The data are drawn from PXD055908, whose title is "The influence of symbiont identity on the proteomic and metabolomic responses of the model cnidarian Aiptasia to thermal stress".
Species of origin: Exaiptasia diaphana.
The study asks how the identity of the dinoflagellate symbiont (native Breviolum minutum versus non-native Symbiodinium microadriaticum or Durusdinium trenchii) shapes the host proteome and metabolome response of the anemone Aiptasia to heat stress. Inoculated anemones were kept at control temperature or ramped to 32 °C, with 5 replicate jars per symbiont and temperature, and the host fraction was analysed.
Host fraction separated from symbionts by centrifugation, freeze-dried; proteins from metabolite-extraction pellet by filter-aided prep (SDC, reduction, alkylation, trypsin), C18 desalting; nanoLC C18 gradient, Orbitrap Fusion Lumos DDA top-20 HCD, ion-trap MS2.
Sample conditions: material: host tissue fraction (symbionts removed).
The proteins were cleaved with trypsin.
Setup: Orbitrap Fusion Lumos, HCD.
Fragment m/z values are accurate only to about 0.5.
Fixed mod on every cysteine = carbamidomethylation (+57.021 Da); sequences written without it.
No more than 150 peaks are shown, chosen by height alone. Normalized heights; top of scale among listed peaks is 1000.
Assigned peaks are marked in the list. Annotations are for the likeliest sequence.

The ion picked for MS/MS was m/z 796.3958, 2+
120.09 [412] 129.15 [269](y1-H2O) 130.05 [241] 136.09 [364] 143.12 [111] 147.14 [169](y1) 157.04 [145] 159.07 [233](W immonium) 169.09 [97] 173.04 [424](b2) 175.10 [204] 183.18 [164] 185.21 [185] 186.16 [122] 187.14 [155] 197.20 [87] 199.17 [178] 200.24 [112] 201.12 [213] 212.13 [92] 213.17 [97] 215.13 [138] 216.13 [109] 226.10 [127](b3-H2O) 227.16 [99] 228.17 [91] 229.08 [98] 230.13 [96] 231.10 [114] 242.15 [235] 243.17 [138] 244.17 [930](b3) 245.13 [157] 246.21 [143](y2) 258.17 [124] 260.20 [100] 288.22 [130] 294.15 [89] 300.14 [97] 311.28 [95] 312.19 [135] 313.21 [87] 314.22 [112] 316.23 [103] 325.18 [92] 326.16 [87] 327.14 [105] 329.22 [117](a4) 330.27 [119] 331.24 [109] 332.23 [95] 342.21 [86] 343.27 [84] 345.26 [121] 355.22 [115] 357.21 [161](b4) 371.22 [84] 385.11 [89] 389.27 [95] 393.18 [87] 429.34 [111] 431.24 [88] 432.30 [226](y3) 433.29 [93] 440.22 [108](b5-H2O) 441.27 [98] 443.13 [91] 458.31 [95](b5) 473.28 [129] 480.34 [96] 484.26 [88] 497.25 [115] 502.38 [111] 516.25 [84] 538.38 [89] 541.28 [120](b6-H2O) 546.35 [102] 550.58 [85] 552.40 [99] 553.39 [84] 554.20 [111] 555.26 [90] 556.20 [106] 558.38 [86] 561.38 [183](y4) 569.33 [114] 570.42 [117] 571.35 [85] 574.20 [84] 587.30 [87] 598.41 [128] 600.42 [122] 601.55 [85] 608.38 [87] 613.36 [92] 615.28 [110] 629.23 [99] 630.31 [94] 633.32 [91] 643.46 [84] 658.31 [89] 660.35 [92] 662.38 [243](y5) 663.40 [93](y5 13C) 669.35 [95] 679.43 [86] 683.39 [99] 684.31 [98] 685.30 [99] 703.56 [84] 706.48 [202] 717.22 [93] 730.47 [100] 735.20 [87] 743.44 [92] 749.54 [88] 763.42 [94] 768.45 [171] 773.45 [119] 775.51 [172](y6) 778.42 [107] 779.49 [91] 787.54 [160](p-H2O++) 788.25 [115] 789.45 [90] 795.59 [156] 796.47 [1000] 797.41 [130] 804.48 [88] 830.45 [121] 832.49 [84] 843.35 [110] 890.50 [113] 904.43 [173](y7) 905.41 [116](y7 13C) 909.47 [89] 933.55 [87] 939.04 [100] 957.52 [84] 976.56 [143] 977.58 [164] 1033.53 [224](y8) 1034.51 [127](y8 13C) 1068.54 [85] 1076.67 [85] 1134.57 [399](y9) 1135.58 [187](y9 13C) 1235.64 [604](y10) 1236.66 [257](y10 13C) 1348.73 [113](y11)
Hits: {"DGAITTEELTEWVK": 0.99}
Modifications: none | Elemental formula: C70H110N16O26 | Calculated mass: 1590.7777 Da | Error: -0.4 ppm | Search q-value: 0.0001 | From protein: Reticulocalbin-3 (A0A913Y6S9) | Residues: 83-96 | Precursor neutral mass: 1590.777 Da | Order not shown by the fragments: D1-G2